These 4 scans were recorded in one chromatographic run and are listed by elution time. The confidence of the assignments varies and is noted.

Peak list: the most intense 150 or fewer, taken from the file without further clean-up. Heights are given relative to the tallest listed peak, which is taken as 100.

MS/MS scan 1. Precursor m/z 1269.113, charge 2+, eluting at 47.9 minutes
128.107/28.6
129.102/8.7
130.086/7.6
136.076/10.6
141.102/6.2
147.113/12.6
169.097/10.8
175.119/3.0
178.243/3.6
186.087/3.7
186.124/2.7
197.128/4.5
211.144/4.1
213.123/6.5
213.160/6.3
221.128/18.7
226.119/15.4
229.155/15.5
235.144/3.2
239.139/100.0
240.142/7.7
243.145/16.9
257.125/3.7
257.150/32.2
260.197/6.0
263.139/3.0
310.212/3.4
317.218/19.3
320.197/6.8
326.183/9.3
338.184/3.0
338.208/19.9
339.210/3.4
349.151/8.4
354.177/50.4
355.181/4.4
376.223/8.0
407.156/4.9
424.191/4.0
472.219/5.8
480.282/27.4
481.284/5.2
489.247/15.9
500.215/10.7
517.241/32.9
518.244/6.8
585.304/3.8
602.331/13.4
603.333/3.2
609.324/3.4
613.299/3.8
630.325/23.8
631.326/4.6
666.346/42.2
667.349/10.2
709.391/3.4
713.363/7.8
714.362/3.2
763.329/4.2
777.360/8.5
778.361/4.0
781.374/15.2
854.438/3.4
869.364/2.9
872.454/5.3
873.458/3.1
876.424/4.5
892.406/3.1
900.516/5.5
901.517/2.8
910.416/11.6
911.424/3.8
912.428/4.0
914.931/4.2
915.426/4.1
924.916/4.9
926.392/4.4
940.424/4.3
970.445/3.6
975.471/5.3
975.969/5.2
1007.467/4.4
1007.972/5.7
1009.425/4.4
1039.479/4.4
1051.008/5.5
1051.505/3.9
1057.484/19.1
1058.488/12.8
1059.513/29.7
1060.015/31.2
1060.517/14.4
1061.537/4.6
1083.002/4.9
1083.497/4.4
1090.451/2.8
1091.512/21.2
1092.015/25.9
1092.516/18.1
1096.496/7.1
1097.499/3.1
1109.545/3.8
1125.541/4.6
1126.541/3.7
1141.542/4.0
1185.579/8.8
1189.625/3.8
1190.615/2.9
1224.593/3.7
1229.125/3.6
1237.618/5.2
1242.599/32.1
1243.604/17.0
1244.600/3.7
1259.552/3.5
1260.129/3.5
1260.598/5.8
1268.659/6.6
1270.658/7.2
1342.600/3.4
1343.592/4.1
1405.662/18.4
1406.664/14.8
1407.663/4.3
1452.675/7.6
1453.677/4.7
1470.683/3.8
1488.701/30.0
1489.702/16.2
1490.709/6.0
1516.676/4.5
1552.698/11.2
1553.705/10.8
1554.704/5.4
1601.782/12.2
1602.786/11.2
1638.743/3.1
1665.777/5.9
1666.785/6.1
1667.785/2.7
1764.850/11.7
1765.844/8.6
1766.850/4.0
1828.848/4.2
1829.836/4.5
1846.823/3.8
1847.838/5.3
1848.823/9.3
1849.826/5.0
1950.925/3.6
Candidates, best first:
- [Acetyl]-ITVPAGQYIM[Oxidation]YGKFEDGEYGIK [80%]
Observed mass: 2536.211 Da
Fragment matches: y1 +K at 147.11, y2 +I at 260.20, y3 +G at 317.22, y4 +Y at 480.28, y5 +E at 609.32, y6 +G at 666.35, y7 +D at 781.37, y8 +E at 910.42, y9 +F at 1057.48, y10 +K at 1185.58, y11 +G at 1242.60, y12 +Y at 1405.66, y13 +M[Oxidation] at 1552.70, y14 +I at 1665.78, y15 +Y at 1828.85, y15 2+ at 914.93, y17 2+ +GQ at 1007.47, y19 2+ +PA at 1091.51, b2 +[Acetyl]-IT at 257.15, b7 at 709.39, b8 +Y at 872.45, y1-H2O at 129.10, y1-NH3 at 130.09, y8-H2O at 892.41, y9-H2O at 1039.48, y11-H2O at 1224.59, y13-CH4SO at 1488.70, y14-CH4SO at 1601.78, y15-CH4SO at 1764.85, y16-NH3 2+ at 970.45, y17-CH4SO 2+ at 975.47, y19-CH4SO 2+ at 1059.51, y19-NH3 2+ at 1083.00, b2-H2O at 239.14, b3-H2O at 338.21, b8-H2O at 854.44, a1 at 128.11, a2 at 229.16, parent-NH3 2+ at 1260.60, internal PA-CO at 141.10, internal PA at 169.10, internal GQ at 186.09, internal GK at 186.12, internal VP at 197.13, internal PAG at 226.12, internal AGQ at 257.13, internal GQY at 349.15, internal PAGQ at 354.18, internal GEYG at 407.16, internal YIM[Oxidation] at 424.19, internal PAGQY at 517.24, internal PAGQYI at 630.33, immonium Y at 136.08, b2-H2O 13C at 240.14, b3-H2O 13C at 339.21, internal PAGQ 13C at 355.18, y4 13C at 481.28, internal PAGQY 13C at 518.24, internal PAGQYI 13C at 631.33, y6 13C at 667.35, b8 13C at 873.46, y8 13C at 911.42, y8 13C2 at 912.43, y15 2+ 13C at 915.43, y17-CH4SO 2+ 13C at 975.97, y17 2+ 13C at 1007.97, y9 13C at 1058.49, y19-CH4SO 2+ 13C at 1060.02, y19-CH4SO 2+ 13C2 at 1060.52, y19-NH3 2+ 13C at 1083.50, y19 2+ 13C at 1092.02, y19 2+ 13C2 at 1092.52, y11 13C at 1243.60, y11 13C2 at 1244.60, y12 13C at 1406.66, y12 13C2 at 1407.66, y13-CH4SO 13C at 1489.70, y13-CH4SO 13C2 at 1490.71, y13 13C at 1553.71, y13 13C2 at 1554.70, y14-CH4SO 13C at 1602.79, y14 13C at 1666.79, y14 13C2 at 1667.79, y15-CH4SO 13C at 1765.84, y15-CH4SO 13C2 at 1766.85, y15 13C at 1829.84

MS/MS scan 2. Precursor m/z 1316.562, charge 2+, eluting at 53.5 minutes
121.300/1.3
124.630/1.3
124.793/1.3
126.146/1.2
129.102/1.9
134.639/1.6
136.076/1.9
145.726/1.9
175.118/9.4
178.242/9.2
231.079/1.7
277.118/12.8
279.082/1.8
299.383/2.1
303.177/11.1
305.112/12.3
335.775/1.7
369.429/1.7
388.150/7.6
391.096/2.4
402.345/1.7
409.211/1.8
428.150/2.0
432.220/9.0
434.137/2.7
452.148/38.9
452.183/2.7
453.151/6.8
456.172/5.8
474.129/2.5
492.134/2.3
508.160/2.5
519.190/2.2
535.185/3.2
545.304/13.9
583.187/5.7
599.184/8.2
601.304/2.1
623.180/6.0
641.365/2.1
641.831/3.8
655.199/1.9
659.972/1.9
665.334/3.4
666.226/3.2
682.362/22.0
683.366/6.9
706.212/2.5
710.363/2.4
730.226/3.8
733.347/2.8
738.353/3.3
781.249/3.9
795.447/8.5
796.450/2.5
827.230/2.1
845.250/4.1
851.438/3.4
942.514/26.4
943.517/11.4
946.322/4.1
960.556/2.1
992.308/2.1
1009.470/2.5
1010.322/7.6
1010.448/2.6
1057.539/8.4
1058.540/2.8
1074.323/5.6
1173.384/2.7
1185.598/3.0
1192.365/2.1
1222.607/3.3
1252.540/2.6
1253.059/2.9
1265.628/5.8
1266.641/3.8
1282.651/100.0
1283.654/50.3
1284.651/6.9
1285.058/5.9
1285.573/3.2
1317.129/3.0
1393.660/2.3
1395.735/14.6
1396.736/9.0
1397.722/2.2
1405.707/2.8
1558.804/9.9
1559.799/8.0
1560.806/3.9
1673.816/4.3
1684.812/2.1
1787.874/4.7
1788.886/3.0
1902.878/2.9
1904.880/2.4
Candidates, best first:
- [Acetyl]-DYMMM[Oxidation]DNDYLPQDFLHLEQR [45%]
- [Acetyl]-DYMM[Oxidation]MDNDYLPQDFLHLEQR [40%]
Same sequence; the site is what is uncertain.
Observed mass: 2631.109 Da
Fragment matches for the leading candidate: y1 +R at 175.12, y2 +Q at 303.18, y3 +E at 432.22, y4 +L at 545.30, y5 +H at 682.36, y6 +L at 795.45, y7 +F at 942.51, y8 +D at 1057.54, y9 +Q at 1185.60, y10 +P at 1282.65, y10 2+ at 641.83, y11 +L at 1395.74, y12 +Y at 1558.80, y13 +D at 1673.82, y14 +N at 1787.87, y15 +D at 1902.88, b3 +[Acetyl]-DYM at 452.15, b4 +M at 583.19, b5 +M[Oxidation] at 730.23, b6 +D at 845.25, b8 +ND at 1074.32, y5-NH3 at 665.33, y10-NH3 at 1265.63, b3-H2O at 434.14, b5-CH4SO at 666.23, b6-CH4SO at 781.25, b8-CH4SO at 1010.32, b9-CH4SO at 1173.38, internal MM[Oxidation] at 279.08, internal PQDFLH at 738.35, immonium Y at 136.08, b3 13C at 453.15, y5 13C at 683.37, y6 13C at 796.45, y7 13C at 943.52, y8 13C at 1058.54, y10-NH3 13C at 1266.64, y10 13C at 1283.65, y10 13C2 at 1284.65, y11 13C at 1396.74, y12 13C at 1559.80, y12 13C2 at 1560.81, y14 13C at 1788.89

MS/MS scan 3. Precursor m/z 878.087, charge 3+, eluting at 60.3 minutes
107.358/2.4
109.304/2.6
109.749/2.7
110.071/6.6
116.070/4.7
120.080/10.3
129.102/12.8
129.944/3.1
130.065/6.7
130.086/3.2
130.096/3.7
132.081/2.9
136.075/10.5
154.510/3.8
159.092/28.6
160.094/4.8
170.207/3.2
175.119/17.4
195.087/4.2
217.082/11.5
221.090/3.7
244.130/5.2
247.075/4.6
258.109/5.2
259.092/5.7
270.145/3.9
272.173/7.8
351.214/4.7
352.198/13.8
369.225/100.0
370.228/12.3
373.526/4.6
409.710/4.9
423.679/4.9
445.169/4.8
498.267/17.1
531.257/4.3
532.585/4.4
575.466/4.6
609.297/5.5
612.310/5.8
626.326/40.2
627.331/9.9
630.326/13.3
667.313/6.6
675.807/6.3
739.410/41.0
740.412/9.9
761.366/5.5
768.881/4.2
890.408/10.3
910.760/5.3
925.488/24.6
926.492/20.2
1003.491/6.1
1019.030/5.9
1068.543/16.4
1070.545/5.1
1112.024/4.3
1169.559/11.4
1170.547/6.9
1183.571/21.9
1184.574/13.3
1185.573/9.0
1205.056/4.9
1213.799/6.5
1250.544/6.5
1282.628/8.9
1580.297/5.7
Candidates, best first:
- WTDKVMELMDTVDE[Methyl]WIQEPPR [90%]
PTMs: methylation on E14 | Cleavages seen: 15 of 20 | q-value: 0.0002 | Observed mass: 2631.239 Da
Fragment matches: y1 +R at 175.12, y2 +P at 272.17, y3 +P at 369.23, y4 +E at 498.27, y5 +Q at 626.33, y6 +I at 739.41, y7 +W at 925.49, y8 +E[Methyl] at 1068.54, y9 +D at 1183.57, b4 at 531.26, b5 +V at 630.33, b6 +M at 761.37, b7 +E at 890.41, b8 +L at 1003.49, b11 2+ +MDT at 675.81, y3-H2O at 351.21, y3-NH3 at 352.20, y5-NH3 at 609.30, b5-H2O at 612.31, internal TD at 217.08, internal DK at 244.13, internal MD at 247.08, internal QE at 258.11, internal DE[Methyl] at 259.09, internal DE[Methyl]W at 445.17, immonium W at 159.09, immonium W 13C at 160.09, y3 13C at 370.23, y5 13C at 627.33, y6 13C at 740.41, y7 13C at 926.49, y9 13C at 1184.57, y9 13C2 at 1185.57

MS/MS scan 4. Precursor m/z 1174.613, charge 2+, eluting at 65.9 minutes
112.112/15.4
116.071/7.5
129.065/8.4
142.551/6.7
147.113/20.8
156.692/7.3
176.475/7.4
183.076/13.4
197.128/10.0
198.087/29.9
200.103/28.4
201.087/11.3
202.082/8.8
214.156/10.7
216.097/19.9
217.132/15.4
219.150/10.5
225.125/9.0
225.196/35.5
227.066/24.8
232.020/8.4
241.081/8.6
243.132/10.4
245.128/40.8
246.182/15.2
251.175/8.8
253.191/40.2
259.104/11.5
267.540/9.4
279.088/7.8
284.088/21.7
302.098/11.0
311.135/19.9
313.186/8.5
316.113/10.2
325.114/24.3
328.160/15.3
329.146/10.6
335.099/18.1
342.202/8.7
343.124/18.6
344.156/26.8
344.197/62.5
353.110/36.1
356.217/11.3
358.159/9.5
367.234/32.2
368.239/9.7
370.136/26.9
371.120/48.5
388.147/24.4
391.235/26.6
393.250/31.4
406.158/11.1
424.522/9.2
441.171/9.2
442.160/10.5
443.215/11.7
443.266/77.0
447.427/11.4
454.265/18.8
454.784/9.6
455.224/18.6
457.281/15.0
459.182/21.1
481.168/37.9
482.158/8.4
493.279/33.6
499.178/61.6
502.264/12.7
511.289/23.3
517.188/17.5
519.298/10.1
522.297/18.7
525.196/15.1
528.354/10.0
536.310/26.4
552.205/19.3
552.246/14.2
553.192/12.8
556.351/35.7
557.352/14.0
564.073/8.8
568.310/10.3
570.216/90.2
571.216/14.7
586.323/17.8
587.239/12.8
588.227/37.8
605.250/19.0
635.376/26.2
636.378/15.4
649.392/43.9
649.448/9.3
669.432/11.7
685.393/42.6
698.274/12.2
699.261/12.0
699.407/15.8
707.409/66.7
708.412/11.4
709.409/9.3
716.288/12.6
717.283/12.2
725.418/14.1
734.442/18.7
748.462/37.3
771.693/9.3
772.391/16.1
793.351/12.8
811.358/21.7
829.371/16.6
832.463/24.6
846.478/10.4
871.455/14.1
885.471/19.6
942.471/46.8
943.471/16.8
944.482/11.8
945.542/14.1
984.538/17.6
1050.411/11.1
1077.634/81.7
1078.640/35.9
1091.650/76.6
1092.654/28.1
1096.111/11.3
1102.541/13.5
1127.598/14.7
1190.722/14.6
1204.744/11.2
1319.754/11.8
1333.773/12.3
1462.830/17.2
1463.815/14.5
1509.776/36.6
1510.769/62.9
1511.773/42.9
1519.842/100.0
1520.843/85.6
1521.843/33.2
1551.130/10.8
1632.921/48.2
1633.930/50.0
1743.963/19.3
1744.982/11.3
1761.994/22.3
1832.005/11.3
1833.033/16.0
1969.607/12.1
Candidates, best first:
- EDGSQAQLGEELPFVVIE[Methyl]FVK [80%]
Observed mass: 2347.211 Da
Fragment matches: y1 +K at 147.11, y2 +V at 246.18, y3 +F at 393.25, y4 +E[Methyl] at 536.31, y5 +I at 649.39, y6 +V at 748.46, y9 +PFV at 1091.65, y10 +L at 1204.74, y11 +E at 1333.77, y12 +E at 1462.83, y13 +G at 1519.84, y14 +L at 1632.92, y16 +AQ at 1832.01, b3 +EDG at 302.10, b5 +SQ at 517.19, b6 +A at 588.23, b7 +Q at 716.29, b8 +L at 829.37, y15-NH3 at 1743.96, b2-H2O at 227.07, b3-H2O at 284.09, b4-H2O at 371.12, b5-H2O at 499.18, b6-H2O at 570.22, b7-H2O at 698.27, b7-NH3 at 699.26, b8-H2O at 811.36, internal AQL at 313.19, internal GEE at 316.11, internal QAQ at 328.16, internal GSQA at 344.16, internal PFV at 344.20, internal VIE[Methyl] at 356.22, internal DGSQ at 388.15, internal PFVV at 443.27, internal LPFV at 457.28, internal PFVVI at 556.35, internal PFVVIE[Methyl] at 699.41, internal PFVVI 13C at 557.35, b6-H2O 13C at 571.22, y9 13C at 1092.65, y13 13C at 1520.84, y13 13C2 at 1521.84, y14 13C at 1633.93

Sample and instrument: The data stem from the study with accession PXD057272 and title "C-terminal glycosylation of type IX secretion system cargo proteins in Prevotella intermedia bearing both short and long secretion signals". The sample was sourced from Prevotella intermedia ATCC 25611 = DSM 20706. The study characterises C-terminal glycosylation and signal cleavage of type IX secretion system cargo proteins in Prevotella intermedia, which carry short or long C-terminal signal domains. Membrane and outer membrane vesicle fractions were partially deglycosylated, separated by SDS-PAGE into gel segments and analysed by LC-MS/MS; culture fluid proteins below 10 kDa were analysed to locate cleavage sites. Anaerobic culture 24 h; membrane, vesicle and culture fluid fractions; partial TFMS deglycosylation; SDS-PAGE into 12 gel segments, in-gel trypsin digestion; nanoLC-MS/MS on Orbitrap Fusion Lumos with FAIMS (-25/-45 V), HCD and targeted CID. Recorded for this sample: strain: ATCC 25611; medium: brain-heart infusion and tryptic soy broth with hemin, vitamin K and cysteine; time: 24 h growth. Protein cleavage by trypsin. The experiment used Orbitrap Fusion Lumos as its mass spectrometer.